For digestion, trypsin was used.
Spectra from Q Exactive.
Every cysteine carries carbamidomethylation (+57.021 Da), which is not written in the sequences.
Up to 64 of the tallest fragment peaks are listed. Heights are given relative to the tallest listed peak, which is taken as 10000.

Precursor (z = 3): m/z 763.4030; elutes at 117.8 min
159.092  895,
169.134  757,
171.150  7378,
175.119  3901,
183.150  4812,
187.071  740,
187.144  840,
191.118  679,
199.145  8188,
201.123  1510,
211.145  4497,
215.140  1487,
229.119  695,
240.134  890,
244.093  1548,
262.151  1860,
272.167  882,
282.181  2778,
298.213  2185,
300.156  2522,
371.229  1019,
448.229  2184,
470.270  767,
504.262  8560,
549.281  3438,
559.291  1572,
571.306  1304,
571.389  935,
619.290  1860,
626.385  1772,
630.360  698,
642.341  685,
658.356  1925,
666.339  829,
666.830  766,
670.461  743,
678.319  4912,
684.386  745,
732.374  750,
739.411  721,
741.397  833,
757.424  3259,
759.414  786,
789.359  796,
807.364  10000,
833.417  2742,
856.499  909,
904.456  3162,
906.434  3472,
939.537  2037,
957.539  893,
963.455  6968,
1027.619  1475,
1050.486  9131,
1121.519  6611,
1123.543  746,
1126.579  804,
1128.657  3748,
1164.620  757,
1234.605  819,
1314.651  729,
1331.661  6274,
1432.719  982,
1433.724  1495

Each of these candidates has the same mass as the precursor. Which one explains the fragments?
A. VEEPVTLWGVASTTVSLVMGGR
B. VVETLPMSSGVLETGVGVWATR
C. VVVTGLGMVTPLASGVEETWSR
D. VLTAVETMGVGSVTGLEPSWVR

VVVTGLGMVTPLASGVEETWSR (C). b and y ion matches: 2 for A, 2 for B, 20 for C and 1 for D.

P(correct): 0.99
Assignments: imm. W at 159.092; a2 at 171.150; y1 at 175.119; int(PL-CO) at 183.150; b2 at 199.145; int(VT) at 201.123; int(PL) at 211.145; int(VE) at 229.119; y2 at 262.151; int(PLA) at 282.181; b3 at 298.213; int(VTGL) at 371.229; y3 at 448.229; y4 at 549.281; b7 at 626.385; y12^2 at 666.339; y5 at 678.319; b8-H2O at 739.411; b8 at 757.424; y6-H2O at 789.359; y6 at 807.364; b9 at 856.499; y7 at 906.434; b10-H2O at 939.537; b10 at 957.539; y8 at 963.455; y9 at 1050.486; y10 at 1121.519; y11 at 1234.605; y12-NH3 at 1314.651; y12 at 1331.661; y13 at 1432.719; y13 isotope at 1433.724
Apparently also in the isolation window: LTGAEVLAQDQLFATLDPTMR, 3+, precursor 764.06. Ions: b2 at 215.140; y4 at 504.262; b6 at 571.306; y5 at 619.290; y6 at 732.374; y7 at 833.417; y8 at 904.456; b11 at 1126.579